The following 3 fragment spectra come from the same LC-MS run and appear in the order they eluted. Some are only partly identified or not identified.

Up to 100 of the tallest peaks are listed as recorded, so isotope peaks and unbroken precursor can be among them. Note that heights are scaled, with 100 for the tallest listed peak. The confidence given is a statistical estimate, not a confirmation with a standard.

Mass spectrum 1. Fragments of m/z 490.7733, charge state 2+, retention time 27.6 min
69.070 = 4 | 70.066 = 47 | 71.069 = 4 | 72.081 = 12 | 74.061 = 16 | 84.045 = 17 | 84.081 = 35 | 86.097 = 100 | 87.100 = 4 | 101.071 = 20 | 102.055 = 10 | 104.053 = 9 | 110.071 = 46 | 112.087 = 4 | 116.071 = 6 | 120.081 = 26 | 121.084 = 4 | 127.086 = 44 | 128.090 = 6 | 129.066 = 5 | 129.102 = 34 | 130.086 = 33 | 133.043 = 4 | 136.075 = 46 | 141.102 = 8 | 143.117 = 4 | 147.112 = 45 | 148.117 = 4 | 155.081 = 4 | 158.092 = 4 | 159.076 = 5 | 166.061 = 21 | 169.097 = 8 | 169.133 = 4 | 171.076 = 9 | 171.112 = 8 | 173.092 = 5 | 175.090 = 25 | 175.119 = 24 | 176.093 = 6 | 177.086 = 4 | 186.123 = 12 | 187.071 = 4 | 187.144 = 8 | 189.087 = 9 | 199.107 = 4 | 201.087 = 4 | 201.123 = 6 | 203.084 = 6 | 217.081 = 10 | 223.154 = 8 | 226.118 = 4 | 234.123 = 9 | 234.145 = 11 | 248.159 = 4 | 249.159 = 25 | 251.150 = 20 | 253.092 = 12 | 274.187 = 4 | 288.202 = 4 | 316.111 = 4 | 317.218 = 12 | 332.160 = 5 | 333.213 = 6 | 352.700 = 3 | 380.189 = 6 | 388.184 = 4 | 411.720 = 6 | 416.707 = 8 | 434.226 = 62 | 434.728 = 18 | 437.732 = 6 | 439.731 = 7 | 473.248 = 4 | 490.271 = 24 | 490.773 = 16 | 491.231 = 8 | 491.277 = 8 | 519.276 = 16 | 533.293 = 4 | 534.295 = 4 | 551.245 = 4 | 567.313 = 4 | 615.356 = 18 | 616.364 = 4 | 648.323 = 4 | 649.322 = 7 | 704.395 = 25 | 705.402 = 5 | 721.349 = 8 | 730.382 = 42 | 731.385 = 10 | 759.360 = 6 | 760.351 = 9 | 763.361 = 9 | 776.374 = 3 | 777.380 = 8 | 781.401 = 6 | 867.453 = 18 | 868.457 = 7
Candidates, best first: {"IYK[Carbamidomethyl]SDGIK": "75%"}
Assignments: K-NH3 immonium (84.081) | L/I immonium (86.097) | L/I immonium 13C (87.100) | y1-H2O (129.102) | y1-NH3 (130.086) | Y immonium (136.075) | y1 (147.112) | y1 13C (148.117) | a2 (249.159) | y3 (317.218) | y6^2+ (352.700) | internal K[Carbamidomethyl]SD (388.184) | p^2+ (490.773) | p^2+ 13C (491.277) | y5 (519.276) | internal YK[Carbamidomethyl]SD (551.245) | y6 (704.395) | y6 13C (705.402) | b6 (721.349) | y7 (867.453) | y7 13C (868.457)

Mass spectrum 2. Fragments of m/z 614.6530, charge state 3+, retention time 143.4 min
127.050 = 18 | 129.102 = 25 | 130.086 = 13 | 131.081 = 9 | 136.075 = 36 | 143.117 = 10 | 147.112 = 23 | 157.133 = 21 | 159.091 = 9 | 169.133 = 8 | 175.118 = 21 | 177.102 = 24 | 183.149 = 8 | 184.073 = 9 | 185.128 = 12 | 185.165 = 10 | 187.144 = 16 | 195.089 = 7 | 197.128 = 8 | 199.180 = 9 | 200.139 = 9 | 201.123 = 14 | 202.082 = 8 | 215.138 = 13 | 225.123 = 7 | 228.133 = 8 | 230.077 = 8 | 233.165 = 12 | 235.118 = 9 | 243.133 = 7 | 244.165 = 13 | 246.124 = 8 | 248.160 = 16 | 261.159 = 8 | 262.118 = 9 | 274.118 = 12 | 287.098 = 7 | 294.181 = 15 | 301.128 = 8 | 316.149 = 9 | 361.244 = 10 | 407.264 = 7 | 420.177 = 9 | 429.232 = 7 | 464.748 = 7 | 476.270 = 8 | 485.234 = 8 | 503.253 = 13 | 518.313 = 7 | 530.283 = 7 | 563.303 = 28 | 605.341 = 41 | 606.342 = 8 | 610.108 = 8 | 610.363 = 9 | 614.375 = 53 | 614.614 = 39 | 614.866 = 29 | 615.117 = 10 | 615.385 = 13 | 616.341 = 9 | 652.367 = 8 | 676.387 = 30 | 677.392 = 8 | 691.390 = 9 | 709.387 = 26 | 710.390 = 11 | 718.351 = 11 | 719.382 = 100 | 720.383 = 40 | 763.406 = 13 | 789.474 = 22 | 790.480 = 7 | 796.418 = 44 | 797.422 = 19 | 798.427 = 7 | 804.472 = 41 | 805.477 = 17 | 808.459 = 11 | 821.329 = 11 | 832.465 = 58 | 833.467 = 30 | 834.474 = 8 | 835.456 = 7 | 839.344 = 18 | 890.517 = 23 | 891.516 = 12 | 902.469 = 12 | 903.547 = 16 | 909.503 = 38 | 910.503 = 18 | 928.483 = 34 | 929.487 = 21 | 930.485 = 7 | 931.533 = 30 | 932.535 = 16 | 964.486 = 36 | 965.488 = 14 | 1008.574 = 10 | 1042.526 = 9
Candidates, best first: {"[Acetyl]-NGGLGHM[Oxidation]NITLLSDITK": "80%"}
Assignments: y1-H2O (129.102) | y1-NH3 (130.086) | y1 (147.112) | y2 (248.160) | y3 (361.244) | b8^2+ (420.177) | y4 (476.270) | y5 (563.303) | y6 (676.387) | y6 13C (677.392) | y7 (789.474) | y7 13C (790.480) | b8-H2O (821.329) | b8 (839.344) | y8 (890.517) | y8 13C (891.516)

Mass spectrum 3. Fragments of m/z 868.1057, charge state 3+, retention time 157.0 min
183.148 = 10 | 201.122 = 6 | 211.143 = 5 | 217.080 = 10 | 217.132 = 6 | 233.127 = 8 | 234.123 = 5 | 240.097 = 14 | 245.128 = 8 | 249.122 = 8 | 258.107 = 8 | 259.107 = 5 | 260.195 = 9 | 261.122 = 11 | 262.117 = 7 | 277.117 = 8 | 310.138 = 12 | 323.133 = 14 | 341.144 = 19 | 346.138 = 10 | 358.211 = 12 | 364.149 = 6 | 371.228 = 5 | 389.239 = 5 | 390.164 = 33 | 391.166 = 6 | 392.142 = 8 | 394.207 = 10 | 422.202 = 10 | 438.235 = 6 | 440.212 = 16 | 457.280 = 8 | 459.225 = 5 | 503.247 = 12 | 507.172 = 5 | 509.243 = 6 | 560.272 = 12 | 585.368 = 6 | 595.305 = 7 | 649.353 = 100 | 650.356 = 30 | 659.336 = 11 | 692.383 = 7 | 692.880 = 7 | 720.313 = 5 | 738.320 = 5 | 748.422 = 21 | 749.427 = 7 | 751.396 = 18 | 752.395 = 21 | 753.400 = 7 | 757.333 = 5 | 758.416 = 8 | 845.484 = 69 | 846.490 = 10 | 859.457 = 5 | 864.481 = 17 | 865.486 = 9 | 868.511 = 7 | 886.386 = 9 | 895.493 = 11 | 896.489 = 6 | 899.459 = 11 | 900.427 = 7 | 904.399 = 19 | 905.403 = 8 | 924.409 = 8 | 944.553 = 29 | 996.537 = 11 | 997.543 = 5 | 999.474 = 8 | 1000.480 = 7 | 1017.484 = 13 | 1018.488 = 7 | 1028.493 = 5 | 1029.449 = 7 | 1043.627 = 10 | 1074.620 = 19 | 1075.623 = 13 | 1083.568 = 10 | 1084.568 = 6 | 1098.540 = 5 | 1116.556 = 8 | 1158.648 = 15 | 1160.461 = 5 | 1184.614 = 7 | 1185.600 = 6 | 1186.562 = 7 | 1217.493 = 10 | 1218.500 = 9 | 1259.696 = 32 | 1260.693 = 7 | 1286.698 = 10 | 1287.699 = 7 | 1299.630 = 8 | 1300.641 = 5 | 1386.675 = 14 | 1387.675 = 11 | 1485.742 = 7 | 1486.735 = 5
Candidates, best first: {"EQTVSDPFLVVSN[Deamidated]TSTFVPYEIK isolated at M+1": "90%"}
Theoretical neutral mass: 2600.2898 Da
Bonds covered: 15 of 22
Protein match: Neural cell adhesion molecule L1 (L1cam, Q6PGJ3)
Location: 764-786
Species: Mus musculus
Assignments: b2-H2O (240.097) | b2 (258.107) | y2 (260.195) | b3-H2O (341.144) | internal PFL (358.211) | y3-H2O (371.228) | y3 (389.239) | internal PYE (390.164) | internal PYE 13C (391.166) | b4-H2O (440.212) | internal PFLV (457.280) | internal PYEI (503.247) | y5 (649.353) | y5 13C (650.356) | y6 (748.422) | y6 13C (749.427) | b7 (757.333) | b8-H2O (886.386) | y7 (895.493) | y7 13C (896.489) | b8 (904.399) | b8 13C (905.403) | y8 (996.537) | y8 13C (997.543) | b9-H2O (999.474) | b9-H2O 13C (1000.480) | b9 (1017.484) | b9 13C (1018.488) | y9 (1083.568) | y9 13C (1084.568) | b10-H2O (1098.540) | b10 (1116.556) | y10 (1184.614) | y11 (1299.630) | y11 13C (1300.641) | y12 (1386.675) | y12 13C (1387.675) | y13 (1485.742) | y13 13C (1486.735)

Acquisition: Sampled organism(s): Mus musculus. The sample: genotype: wild type. Proteins were digested with trypsin. Spectra were recorded on Q Exactive Plus using HCD fragmentation.